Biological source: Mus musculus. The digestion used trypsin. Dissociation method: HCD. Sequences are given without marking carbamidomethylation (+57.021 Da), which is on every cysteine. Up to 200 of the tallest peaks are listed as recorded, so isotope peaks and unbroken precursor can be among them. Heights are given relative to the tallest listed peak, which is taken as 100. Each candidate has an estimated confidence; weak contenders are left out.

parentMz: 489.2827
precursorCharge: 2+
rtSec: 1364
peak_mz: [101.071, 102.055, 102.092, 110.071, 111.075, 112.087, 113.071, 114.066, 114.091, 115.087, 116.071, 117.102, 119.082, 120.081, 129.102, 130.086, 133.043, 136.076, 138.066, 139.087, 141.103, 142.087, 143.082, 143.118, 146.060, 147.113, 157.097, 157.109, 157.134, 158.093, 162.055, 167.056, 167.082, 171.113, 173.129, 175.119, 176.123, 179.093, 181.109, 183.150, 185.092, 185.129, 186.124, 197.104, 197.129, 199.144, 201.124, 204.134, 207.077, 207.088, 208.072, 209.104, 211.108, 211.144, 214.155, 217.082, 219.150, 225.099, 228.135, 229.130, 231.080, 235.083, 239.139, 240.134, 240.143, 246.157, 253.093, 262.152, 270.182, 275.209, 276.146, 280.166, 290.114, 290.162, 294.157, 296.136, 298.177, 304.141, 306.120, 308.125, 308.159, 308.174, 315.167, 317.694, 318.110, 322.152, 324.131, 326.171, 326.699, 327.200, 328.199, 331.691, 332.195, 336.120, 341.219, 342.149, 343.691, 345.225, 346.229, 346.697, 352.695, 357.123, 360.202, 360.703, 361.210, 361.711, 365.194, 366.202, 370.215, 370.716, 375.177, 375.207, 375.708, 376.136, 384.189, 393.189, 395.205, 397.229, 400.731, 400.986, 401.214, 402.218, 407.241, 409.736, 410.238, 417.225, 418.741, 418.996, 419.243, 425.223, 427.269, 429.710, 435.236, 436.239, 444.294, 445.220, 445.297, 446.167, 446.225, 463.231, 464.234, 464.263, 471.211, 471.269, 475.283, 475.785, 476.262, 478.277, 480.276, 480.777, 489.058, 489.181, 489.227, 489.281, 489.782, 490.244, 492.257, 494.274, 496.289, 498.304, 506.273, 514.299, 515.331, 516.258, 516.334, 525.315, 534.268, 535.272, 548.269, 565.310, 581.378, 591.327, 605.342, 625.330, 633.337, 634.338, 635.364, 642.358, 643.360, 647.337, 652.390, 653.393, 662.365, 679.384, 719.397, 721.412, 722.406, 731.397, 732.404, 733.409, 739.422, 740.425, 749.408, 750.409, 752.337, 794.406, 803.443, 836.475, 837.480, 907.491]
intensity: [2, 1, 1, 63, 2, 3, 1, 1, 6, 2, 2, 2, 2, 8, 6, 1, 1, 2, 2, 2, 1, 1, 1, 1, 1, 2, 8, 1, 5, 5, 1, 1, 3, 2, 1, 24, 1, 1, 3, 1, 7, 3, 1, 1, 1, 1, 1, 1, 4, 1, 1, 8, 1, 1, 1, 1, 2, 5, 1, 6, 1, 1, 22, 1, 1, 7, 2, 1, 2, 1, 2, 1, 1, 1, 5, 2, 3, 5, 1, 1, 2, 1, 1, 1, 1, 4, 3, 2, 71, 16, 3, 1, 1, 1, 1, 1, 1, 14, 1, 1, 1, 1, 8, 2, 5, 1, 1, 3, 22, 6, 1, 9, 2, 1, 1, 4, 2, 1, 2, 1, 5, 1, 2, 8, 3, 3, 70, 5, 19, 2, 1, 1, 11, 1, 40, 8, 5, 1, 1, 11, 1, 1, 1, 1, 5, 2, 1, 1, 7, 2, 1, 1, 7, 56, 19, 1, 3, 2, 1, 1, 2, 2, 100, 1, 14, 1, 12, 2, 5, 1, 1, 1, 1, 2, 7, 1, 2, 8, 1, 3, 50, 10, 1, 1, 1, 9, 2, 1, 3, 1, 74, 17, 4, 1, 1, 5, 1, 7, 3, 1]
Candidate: (fo)-IPSHAVVAR [highly likely, 90%]
Modified residues: formylation on the N-terminus; Elemental formula: C43H72N14O12; Matched intensity: 82%; Bond coverage: 8 of 8; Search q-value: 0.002; Protein's organism: Mus musculus
Explained peaks: y1 175.12, y2 246.16, y3 345.23, y4 444.29, y5 515.33, y6 652.39, y6++ 326.70, y7 739.42, y7++ 370.22, y8 836.48, y8++ 418.74, b1 142.09, b2 239.14, b3 326.17, b4 463.23, b5 534.27, b6 633.34, b7 732.40, b8 803.44, y1-H2O 157.11, y1-NH3 158.09, y2-NH3 229.13, y3-NH3 328.20, y4-NH3 427.27, y5-NH3 498.30, y6-NH3 635.36, y7-H2O 721.41, y7-H2O++ 361.21, y8-H2O++ 409.74, b3-H2O 308.16, b4-H2O 445.22, b5-H2O 516.26, a1 114.09, a2 211.14, a3 298.18, a4 435.24, a5 506.27, a6 605.34, p-H2O++ 480.28, p++ 489.28, AV-CO internal 143.12, PS-CO internal 157.10, PS-H2O internal 167.08, AV internal 171.11, HA-CO internal 181.11, PS internal 185.09, SH-CO internal 197.10, VV internal 199.14, SH-H2O internal 207.09, HA internal 209.10, SH internal 225.10, AVV internal 270.18, SHA internal 296.14, PSH-H2O internal 304.14, HAV internal 308.17, PSH internal 322.15, AVVA internal 341.22, PSHA internal 393.19, SHAV internal 395.21, HAVV internal 407.24, PSHAV internal 492.26, PSHAVV internal 591.33, imm(H) 110.07, imm(R-NH3) 112.09, imm(H) M+1 111.08, y1 M+1 176.12, b2 M+1 240.14, y6++ M+1 327.20, y3 M+1 346.23, y7-H2O++ M+1 361.71, y7++ M+1 370.72, y8-H2O++ M+1 410.24, y8++ M+1 419.24, a4 M+1 436.24, y4 M+1 445.30, b4-H2O M+1 446.23, b4 M+1 464.23, p-H2O++ M+1 480.78, p++ M+1 489.78, y5 M+1 516.33, b5 M+1 535.27, b6 M+1 634.34, y6 M+1 653.39, b7 M+1 733.41, y7 M+1 740.43, y8 M+1 837.48